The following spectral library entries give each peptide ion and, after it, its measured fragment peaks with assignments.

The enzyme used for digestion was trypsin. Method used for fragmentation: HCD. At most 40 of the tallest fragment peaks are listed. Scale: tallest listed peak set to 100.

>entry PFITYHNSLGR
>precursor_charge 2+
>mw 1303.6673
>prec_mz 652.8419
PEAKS
m/z:110.072 intensity:82 ion:imm(H)
m/z:120.081 intensity:24 ion:imm(F)
m/z:129.103 intensity:85
m/z:130.087 intensity:32
m/z:136.076 intensity:43 ion:imm(Y)
m/z:147.113 intensity:58
m/z:159.113 intensity:36
m/z:175.120 intensity:32 ion:y1+
m/z:187.109 intensity:22
m/z:197.129 intensity:24
m/z:199.072 intensity:18
m/z:215.140 intensity:44
m/z:217.135 intensity:47 ion:a2+
m/z:224.115 intensity:18
m/z:235.084 intensity:76
m/z:245.130 intensity:49 ion:b2+
m/z:252.110 intensity:91
m/z:270.145 intensity:18
m/z:348.190 intensity:30
m/z:444.286 intensity:20
m/z:461.276 intensity:17
m/z:596.344 intensity:32
m/z:614.346 intensity:19
m/z:614.840 intensity:17
m/z:627.333 intensity:23
m/z:635.848 intensity:22
m/z:636.347 intensity:34
m/z:644.854 intensity:27
m/z:645.366 intensity:18
m/z:683.362 intensity:26 ion:y6+
m/z:687.384 intensity:18
m/z:714.427 intensity:26
m/z:758.419 intensity:36
m/z:846.424 intensity:25 ion:y7+
m/z:907.494 intensity:23
m/z:926.523 intensity:20
m/z:947.474 intensity:46 ion:y8+
m/z:1011.620 intensity:27
m/z:1054.620 intensity:100
m/z:1060.562 intensity:25 ion:y9+
//
Assignment confidence: 99%